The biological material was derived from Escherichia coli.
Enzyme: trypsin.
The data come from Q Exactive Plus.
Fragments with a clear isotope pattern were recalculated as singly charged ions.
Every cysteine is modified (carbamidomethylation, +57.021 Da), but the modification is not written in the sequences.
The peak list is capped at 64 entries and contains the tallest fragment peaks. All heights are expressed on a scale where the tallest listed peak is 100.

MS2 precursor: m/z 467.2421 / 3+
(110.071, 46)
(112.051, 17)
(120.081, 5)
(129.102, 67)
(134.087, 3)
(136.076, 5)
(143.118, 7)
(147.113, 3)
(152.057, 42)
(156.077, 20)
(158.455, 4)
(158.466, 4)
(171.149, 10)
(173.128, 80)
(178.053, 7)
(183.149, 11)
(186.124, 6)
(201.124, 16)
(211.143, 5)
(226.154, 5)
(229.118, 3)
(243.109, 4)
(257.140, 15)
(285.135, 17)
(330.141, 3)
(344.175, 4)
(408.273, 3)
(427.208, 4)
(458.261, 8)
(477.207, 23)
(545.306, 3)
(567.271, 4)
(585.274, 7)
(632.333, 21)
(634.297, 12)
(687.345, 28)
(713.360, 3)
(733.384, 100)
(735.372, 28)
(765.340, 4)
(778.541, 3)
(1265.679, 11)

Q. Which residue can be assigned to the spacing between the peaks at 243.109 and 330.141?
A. The gap comes to 87.032. The residue that fits is serine (S), residue mass 87.032.

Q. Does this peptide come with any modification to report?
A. None.

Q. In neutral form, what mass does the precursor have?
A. The m/z less the proton mass (1.00728), all multiplied by 3, is 1398.704 Da.

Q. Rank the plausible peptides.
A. HFAATGKPLFSSH
Certainty: 0.99
Not ruled out: -

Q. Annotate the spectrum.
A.
  110.071 H immonium
  120.081 F immonium
  156.077 y1
  243.109 y2
  257.140 a2
  285.135 b2
  330.141 y3
  344.175 y6²⁺
  427.208 b4
  477.207 y4
  567.271 b6-H2O
  585.274 b6
  687.345 y6

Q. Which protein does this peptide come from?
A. Fructose-bisphosphate aldolase class 2 (fbaA, P0AB72), residues 130 to 142.

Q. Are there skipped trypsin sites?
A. There are none.

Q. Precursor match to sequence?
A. The deviation from the calculated m/z of 467.2421 is 0.0 ppm.

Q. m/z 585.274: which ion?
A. For m/z 585.274, the assignment is b6: the first 6 residues (HFAATG), charge 1+.